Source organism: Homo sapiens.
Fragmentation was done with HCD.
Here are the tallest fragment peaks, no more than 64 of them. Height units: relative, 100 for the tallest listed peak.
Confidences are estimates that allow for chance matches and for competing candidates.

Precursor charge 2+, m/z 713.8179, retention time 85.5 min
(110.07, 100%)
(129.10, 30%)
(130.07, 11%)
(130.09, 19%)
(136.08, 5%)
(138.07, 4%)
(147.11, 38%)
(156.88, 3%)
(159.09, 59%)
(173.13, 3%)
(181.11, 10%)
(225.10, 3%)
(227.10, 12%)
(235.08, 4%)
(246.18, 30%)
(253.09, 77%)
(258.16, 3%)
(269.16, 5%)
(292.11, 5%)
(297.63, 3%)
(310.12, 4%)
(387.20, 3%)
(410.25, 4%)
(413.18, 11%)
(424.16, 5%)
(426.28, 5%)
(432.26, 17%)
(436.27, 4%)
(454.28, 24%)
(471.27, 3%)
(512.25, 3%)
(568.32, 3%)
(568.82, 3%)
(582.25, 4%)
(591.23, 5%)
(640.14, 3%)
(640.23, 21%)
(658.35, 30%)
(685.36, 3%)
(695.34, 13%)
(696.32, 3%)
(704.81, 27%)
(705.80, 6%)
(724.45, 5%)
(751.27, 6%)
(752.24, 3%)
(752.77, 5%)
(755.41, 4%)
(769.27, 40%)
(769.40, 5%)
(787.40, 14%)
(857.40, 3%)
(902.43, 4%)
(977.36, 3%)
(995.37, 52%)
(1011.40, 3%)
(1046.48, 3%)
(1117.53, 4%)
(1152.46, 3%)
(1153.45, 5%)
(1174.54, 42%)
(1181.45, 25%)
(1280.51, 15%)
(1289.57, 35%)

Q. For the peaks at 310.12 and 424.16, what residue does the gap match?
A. Here the gap is 114.04, a match for asparagine (N) with its residue mass of 114.04.

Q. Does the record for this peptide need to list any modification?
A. No.

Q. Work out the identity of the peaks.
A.
y1 +K 147.11
y2 +V 246.18
y3 +W 432.26
y5 +PE 658.35
y6 +E 787.40
y7 +D 902.43
y9 +NT 1117.53
y10 +G 1174.54
y11 +D 1289.57
b2 +HD 253.09
b3 +G 310.12
b4 +N 424.16
b6 +TD 640.23
b7 +E 769.27
b9 +PE 995.37
b10 +W 1181.45
b10^2 591.23
b11 +V 1280.51
y1-H2O 129.10
y1-NH3 130.09
y6-H2O 769.40
b2-H2O 235.08
b3-H2O 292.11
b7-H2O 751.27
b7-NH3 752.24
b9-H2O 977.36
a2 225.10
a10 1153.45
prec-H2O^2 704.81
int EP 227.10
int PEW 413.18
int PEWV 512.25
immonium H 110.07
immonium W 159.09

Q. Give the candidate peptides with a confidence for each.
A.
#1 HDGNTDEPEWVK	0.99

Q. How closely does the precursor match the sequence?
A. Calc. m/z 713.8153, error +3.6 ppm.

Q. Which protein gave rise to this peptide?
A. Calumenin (CALU, O43852), residues 220 to 231.

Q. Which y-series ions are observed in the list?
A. y1, y2, y3, y5, y6, y7, y9, y10 and y11.

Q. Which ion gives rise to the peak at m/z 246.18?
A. The identity of the m/z 246.18 peak is y2: the last 2 residues (VK), charge 1+.